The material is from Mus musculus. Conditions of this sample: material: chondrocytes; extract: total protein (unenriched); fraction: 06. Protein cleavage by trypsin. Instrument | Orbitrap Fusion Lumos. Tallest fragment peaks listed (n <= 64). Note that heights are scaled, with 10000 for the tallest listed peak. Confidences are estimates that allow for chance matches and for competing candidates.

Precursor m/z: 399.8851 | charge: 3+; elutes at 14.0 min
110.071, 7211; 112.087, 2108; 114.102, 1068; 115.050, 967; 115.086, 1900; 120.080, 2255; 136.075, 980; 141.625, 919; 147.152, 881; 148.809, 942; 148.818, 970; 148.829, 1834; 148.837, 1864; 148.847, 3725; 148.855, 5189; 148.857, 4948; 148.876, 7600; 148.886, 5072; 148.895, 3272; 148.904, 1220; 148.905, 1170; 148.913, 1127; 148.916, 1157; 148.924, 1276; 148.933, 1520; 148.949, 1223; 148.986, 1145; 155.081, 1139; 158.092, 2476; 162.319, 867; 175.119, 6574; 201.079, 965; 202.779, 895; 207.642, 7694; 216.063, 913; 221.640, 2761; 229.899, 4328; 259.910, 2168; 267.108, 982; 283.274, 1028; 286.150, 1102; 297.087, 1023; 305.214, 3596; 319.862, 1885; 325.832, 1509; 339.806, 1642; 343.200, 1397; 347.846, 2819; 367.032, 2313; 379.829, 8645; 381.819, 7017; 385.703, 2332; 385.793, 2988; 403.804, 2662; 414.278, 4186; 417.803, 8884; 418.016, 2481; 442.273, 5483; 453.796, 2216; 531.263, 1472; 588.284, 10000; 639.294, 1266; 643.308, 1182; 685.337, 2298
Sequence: (tmtpro)-HAPGGGGGQR (near certain)
Mods: a TMTpro tag on the N-terminus
Elemental formula: C43[13C]7H81N17[15N]2O15
Monoisotopic mass: 1196.6335 Da
Precursor neutral mass: 1196.633 Da
Peak labels:
110.071, 7211 <imm H>; 112.087, 2108 <imm R-NH3>; 114.102, 1068 <?>; 115.050, 967 <?>; 115.086, 1900 <?>; 120.080, 2255 <?>; 136.075, 980 <?>; 141.625, 919 <?>; 147.152, 881 <?>; 148.809, 942 <?>; 148.818, 970 <?>; 148.829, 1834 <?>; 148.837, 1864 <?>; 148.847, 3725 <?>; 148.855, 5189 <?>; 148.857, 4948 <?>; 148.876, 7600 <?>; 148.886, 5072 <?>; 148.895, 3272 <?>; 148.904, 1220 <?>; 148.905, 1170 <?>; 148.913, 1127 <?>; 148.916, 1157 <?>; 148.924, 1276 <?>; 148.933, 1520 <?>; 148.949, 1223 <?>; 148.986, 1145 <?>; 155.081, 1139 <?>; 158.092, 2476 <y1-NH3>; 162.319, 867 <?>; 175.119, 6574 <y1>; 201.079, 965 <?>; 202.779, 895 <?>; 207.642, 7694 <?>; 216.063, 913 <?>; 221.640, 2761 <b1++>; 229.899, 4328 <?>; 259.910, 2168 <?>; 267.108, 982 <?>; 283.274, 1028 <?>; 286.150, 1102 <y2-NH3>; 297.087, 1023 <?>; 305.214, 3596 <tag ion>; 319.862, 1885 <?>; 325.832, 1509 <?>; 339.806, 1642 <?>; 343.200, 1397 <?>; 347.846, 2819 <?>; 367.032, 2313 <?>; 379.829, 8645 <?>; 381.819, 7017 <?>; 385.703, 2332 <?>; 385.793, 2988 <?>; 403.804, 2662 <?>; 414.278, 4186 <a1>; 417.803, 8884 <?>; 418.016, 2481 <?>; 442.273, 5483 <b1>; 453.796, 2216 <?>; 531.263, 1472 <y6>; 588.284, 10000 <y7>; 639.294, 1266 <?>; 643.308, 1182 <?>; 685.337, 2298 <y8>